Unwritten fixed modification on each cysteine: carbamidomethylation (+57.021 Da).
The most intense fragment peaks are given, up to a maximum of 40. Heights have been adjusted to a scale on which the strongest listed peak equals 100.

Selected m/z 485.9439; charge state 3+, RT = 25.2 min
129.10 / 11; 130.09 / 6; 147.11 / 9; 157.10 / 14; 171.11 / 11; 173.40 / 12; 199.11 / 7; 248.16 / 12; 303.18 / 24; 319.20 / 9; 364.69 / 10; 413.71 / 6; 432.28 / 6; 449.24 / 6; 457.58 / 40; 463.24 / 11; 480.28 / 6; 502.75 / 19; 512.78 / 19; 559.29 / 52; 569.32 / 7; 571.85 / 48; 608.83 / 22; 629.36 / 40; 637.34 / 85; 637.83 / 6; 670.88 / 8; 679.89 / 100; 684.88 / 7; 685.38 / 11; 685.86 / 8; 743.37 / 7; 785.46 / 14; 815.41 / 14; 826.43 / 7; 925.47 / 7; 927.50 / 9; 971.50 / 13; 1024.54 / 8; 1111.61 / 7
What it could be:
#1 PTDIRDQVVIATK | 99%
Modified residues: none | Formula: C63H110N18O21 | Precursor mass error: +0.4 ppm | Matched intensity: 46% | Source protein: L-glyceraldehyde 3-phosphate reductase (gpr4, A0A0D8FRD9) | Protein positions: 71-83
Annotated peaks: y1-H2O+ (129.10), y1-NH3+ (130.09), y1+ (147.11), a2+ (171.11), b2+ (199.11), y2+ (248.16), y3+ (319.20), b7++ (413.71), y4+ (432.28), b8++ (463.24), parent-NH3+++ (480.28), b9++ (512.78), b10++ (569.32), y10++ (571.85), y11++ (629.36), y12-H2O++ (670.88), y12++ (679.89), b8+ (925.47), b9+ (1024.54)

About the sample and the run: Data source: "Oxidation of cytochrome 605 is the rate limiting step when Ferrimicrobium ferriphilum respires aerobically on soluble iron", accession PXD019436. The sample was taken from Ferrimicrobium acidiphilum DSM 19497. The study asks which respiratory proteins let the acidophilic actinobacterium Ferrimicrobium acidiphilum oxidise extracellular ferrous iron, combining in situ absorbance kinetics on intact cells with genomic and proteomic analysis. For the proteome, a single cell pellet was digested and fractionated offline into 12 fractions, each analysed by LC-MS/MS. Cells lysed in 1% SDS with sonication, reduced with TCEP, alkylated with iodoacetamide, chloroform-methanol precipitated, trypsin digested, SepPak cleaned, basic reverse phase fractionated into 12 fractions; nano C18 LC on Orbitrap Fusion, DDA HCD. Protease for the digest: trypsin. Peptides were fragmented with HCD and the spectra were recorded on Orbitrap Fusion.